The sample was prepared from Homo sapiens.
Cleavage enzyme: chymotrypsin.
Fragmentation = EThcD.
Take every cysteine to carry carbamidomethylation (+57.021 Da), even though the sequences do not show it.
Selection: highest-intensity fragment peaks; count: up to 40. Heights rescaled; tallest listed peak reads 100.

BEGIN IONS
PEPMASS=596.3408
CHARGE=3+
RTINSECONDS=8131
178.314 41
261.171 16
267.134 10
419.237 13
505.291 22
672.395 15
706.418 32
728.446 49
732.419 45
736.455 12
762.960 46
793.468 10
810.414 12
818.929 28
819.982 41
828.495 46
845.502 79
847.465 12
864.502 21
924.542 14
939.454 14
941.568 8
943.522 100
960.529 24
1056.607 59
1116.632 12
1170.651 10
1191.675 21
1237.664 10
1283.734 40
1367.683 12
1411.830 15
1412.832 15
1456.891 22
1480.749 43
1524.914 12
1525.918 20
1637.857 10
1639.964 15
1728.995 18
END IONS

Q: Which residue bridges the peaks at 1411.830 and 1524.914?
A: Observed difference: 113.084. Matching residue: leucine or isoleucine (L/I). Residue mass: 113.084.

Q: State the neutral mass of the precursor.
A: Result 1786.001 Da; calc: (m/z − 1.00728) × 3.

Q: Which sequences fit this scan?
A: ADEIIIRDLNIKINF (prob. 99%)

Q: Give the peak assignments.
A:
505.291: z4
672.395: c6
706.418: c12 2+
728.446: z12 2+
732.419: z6
736.455: y12 2+
762.960: c13 2+
819.982: c14 2+
828.495: c7
845.502: z7
943.522: c8
960.529: z8
1056.607: c9
1116.632: z9
1170.651: c10
1283.734: c11
1411.830: c12
1412.832: c12 M+1
1456.891: z12+H
1524.914: c13
1525.918: c13 M+1

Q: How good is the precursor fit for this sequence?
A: Theory gives m/z 596.3402; the error is then +0.9 ppm.

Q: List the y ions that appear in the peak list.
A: y12.

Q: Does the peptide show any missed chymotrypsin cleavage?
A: It contains 1, located after L9.

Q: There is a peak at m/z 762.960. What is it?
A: m/z 762.960, ion c13 2+, the first 13 residues (ADEIIIRDLNIKI), charge 2+.